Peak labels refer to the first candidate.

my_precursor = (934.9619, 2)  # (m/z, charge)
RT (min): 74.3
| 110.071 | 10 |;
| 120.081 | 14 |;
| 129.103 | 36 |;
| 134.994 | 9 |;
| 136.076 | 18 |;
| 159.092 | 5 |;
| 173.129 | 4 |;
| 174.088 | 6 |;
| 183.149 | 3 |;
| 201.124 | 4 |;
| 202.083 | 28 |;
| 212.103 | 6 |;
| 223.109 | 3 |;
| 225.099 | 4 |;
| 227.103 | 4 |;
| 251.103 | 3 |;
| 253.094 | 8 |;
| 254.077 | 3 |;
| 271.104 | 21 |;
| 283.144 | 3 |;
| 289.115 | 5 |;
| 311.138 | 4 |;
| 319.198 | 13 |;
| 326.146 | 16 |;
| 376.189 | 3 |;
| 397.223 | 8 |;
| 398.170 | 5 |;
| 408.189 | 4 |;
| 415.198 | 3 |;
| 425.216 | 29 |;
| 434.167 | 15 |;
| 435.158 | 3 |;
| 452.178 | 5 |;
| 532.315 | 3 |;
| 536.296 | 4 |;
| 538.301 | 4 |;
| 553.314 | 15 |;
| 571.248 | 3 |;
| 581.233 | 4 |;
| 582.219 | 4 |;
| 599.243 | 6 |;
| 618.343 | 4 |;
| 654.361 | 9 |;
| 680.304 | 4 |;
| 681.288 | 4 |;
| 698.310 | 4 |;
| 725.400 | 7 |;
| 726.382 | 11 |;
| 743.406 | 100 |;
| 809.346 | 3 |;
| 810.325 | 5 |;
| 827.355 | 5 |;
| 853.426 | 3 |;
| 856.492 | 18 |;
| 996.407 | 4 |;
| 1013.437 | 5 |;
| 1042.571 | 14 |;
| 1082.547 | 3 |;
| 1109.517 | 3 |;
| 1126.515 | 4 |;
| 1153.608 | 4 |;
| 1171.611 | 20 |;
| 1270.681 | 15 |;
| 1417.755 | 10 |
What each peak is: 120.081 = Imm-F, 136.076 = Imm-Y, 159.092 = Imm-W, 174.088 = a2, 202.083 = b2, 212.103 = PN internal, 223.109 = SY-CO internal, 251.103 = SY internal, 271.104 = b3-H2O, 283.144 = YF-CO internal, 289.115 = b3, 311.138 = YF internal, 319.198 = y3, 326.146 = PNN internal, 376.189 = FVE internal, 397.223 = WIP internal, 398.170 = SYF internal, 415.198 = VEW internal, 425.216 = PNNV internal, 434.167 = b4-H2O, 452.178 = b4, 532.315 = y5, 553.314 = PNNVK internal, 571.248 = a5, 581.233 = b5-H2O, 582.219 = b5-NH3, 599.243 = b5, 654.361 = PNNVKT internal, 680.304 = b6-H2O, 681.288 = b6-NH3, 698.310 = b6, 725.400 = y7-H2O, 726.382 = y7-NH3, 743.406 = y7, 809.346 = b7-H2O, 810.325 = b7-NH3, 827.355 = b7, 856.492 = y8, 996.407 = b8-NH3, 1013.437 = b8, 1042.571 = y9, 1126.515 = b9, 1153.608 = y10-H2O, 1171.611 = y10, 1270.681 = y11, 1417.755 = y12
Proposed peptide: NSSYFVEWIPNNVKTA [99%]
Modified residues: none | Formula: C86H125N21O26 | Theoretical neutral mass: 1867.9105 Da | Precursor mass error: -0.7 ppm | Explained intensity: 82% | Neutral mass: 1867.909 Da

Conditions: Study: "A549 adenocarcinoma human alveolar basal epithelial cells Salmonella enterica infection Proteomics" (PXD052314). The study's record names Escherichia coli and Homo sapiens. The study asks whether proteasome-derived peptides act as antimicrobial defense peptides and how proteasome composition changes during bacterial infection. A549 lung epithelial cells were infected with Salmonella enterica for 1 or 4 hours in triplicate and analysed by whole-cell shotgun proteomics, peptidomics of proteasome-derived peptides (MAPP) and proteasome pull-down proteomics. The sample: strain: A549; material: cells. These are peptides measured without any protease digest. Fragmentation was carried out by HCD, with Orbitrap Exploris 480 as the instrument.